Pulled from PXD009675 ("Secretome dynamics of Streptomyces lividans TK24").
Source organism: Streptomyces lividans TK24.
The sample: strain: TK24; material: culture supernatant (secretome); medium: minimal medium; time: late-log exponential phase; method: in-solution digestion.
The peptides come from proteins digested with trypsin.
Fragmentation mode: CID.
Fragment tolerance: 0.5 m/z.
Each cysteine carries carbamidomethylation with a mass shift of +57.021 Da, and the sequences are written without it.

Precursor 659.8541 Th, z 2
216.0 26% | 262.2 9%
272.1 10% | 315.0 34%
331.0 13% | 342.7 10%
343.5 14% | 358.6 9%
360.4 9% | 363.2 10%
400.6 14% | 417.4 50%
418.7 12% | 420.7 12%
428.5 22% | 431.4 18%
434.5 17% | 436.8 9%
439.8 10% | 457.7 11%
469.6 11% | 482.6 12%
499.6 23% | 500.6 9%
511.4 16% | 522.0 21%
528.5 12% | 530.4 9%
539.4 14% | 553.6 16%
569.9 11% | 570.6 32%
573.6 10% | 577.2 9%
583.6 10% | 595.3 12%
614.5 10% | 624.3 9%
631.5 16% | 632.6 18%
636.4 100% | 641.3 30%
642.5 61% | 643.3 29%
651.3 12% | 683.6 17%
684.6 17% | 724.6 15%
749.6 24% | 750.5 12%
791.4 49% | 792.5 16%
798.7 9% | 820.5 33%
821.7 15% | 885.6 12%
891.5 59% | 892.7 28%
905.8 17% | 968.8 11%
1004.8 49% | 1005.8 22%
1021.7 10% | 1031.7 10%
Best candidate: TNVIAALDSTTGR [99%]
Chemical formula: C54H95N17O21; Precursor mass error: +3.6 ppm; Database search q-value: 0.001; Protein: Pyrrolo-quinoline quinone repeat domain-containing protein (SLIV_05320, A0ABN4DLH5); Precursor neutral mass: 1317.694 Da
Peak identities: y4-NH3 (417.4) | b4 (428.5) | y4 (434.5) | b5-NH3 (482.6) | b5 (499.6) | b5 M+1 (500.6) | b6 (570.6) | y6 (636.4) | parent-H2O++ (651.3) | b7 (683.6) | y7 (749.6) | y7 M+1 (750.5) | b8 (798.7) | y8 (820.5) | b9 (885.6) | y9 (891.5) | y9 M+1 (892.7) | b10-H2O (968.8) | y10 (1004.8) | y10 M+1 (1005.8)